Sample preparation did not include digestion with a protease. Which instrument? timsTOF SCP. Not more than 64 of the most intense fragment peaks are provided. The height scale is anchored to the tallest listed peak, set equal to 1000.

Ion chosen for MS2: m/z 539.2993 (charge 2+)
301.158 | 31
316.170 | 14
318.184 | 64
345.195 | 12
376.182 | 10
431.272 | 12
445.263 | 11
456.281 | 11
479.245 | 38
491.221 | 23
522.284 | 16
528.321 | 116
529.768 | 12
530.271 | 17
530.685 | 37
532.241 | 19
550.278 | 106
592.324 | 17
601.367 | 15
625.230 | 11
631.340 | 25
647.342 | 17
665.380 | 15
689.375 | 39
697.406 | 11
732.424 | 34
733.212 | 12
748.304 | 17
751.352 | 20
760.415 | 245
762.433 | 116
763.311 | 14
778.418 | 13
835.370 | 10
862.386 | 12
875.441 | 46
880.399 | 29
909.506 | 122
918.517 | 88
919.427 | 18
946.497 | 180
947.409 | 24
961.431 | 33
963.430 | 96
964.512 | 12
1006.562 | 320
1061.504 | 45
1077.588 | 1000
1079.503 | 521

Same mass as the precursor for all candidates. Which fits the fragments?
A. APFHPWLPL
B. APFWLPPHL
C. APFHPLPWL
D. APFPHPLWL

APFPHPLWL, option D.

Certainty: 99%
Matched peaks: y2 +WL (318.184), y3 +L (431.272), y4 +P (528.321), y5 +H (665.380), y6 +P (762.433), y7 +F (909.506), y8 +P (1006.562), b3 +APF (316.170), b5 +PH (550.278), b6 +P (647.342), b7 +L (760.415), b8 +W (946.497), a5 (522.284), a7 (732.424), a8 (918.517), p (1077.588), int PHPL (445.263), int PFPH (479.245), int PHPLW (631.340), int PFPHPL (689.375)